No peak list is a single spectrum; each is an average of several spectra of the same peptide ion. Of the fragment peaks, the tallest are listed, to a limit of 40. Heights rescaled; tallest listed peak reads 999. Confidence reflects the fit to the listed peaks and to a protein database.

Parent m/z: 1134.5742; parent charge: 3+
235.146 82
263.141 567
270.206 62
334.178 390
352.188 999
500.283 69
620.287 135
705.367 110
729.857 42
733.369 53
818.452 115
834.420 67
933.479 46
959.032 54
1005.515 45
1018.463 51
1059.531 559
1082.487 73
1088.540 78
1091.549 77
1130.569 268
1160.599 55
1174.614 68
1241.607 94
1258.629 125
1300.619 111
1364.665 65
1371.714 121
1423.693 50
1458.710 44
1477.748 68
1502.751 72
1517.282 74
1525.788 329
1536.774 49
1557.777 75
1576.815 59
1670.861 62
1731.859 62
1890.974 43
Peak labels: 1059.531 is y10; 1130.569 is y11; 620.287 is y6; 1258.629 is y12; 1371.714 is y13; 1241.607 is b11-18; 1557.777 is b14; 1502.751 is y14; 834.420 is y8; 1731.859 is y16; 1670.861 is b15; 733.369 is y7; 1018.463 is b9; 1458.710 is b13; 729.857 is b13(2+)
What it could be: {"AMKPDEFAQIQQAVITQMLQAPQTLGEEASK": "strong, 90%"}
Modifications: none | Molecular formula: C147H241N39O49S2 | Theoretical neutral mass: 3400.7007 Da | Bonds covered: 12 of 30 | Source protein: Protease 3 (ptrA, P05458) | Residues: 845-875 | Protein's organism: Escherichia coli | Residues whose order the peaks leave open: A1-Q9, I10-A13, T16-Q17, P22-Q23, G26-K31

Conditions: The sample comes from Escherichia coli. The experiment used HCD for fragmentation.